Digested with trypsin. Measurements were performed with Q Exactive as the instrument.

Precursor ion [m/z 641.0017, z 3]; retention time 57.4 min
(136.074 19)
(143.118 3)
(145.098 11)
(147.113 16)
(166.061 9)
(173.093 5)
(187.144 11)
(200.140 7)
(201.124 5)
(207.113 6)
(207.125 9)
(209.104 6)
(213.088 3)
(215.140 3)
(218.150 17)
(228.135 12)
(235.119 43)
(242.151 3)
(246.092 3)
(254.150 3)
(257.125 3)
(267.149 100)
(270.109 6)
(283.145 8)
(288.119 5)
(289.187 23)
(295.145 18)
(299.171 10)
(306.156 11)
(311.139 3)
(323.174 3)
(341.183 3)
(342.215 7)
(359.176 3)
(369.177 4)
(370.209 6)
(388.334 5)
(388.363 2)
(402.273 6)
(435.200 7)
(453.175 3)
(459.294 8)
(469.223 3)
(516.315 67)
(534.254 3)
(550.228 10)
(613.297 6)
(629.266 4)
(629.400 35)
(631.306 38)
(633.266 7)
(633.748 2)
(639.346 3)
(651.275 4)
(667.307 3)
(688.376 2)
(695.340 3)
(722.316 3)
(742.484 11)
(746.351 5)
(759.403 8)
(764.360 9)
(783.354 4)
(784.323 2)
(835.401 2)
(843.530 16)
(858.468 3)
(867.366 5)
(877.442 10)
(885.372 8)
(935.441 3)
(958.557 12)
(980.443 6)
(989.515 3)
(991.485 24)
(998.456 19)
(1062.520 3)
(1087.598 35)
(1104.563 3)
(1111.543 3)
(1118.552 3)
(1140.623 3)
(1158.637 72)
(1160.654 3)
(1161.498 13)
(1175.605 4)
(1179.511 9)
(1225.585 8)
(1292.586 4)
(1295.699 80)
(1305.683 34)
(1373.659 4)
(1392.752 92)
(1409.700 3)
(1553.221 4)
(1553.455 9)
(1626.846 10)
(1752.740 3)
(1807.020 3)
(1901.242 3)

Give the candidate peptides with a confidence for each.
FFYAPHAEDTLIGGIAAK, 0.99

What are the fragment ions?
y1: 147.11
y2: 218.15
y3: 289.19
y3(2+): 145.10
y4: 402.27
y5: 459.29
y6: 516.32
y7: 629.40
y8: 742.48
y9: 843.53
y10: 958.56
y11: 1087.60
y12: 1158.64
y13: 1295.70
y14: 1392.75
y16: 1626.85
b2: 295.15
b10: 1179.51
b11: 1292.59
y2-H2O: 200.14
y2-NH3: 201.12
y12-H2O: 1140.62
y13-H2O(2+): 639.35
b10-H2O: 1161.50
a2: 267.15
int(TL-CO): 187.14
int(PH-CO): 207.13
int(HA): 209.10
int(TL): 215.14
int(IGG): 228.14
int(PH): 235.12
int(GIA): 242.15
int(FY-CO): 283.15
int(GGIA): 299.17
int(APH): 306.16
int(FY): 311.14
int(PHAE): 435.20
int(HAED): 453.18
int(YAPH): 469.22
int(PHAED): 550.23
int(PHAEDT): 651.28
immonium Y: 136.07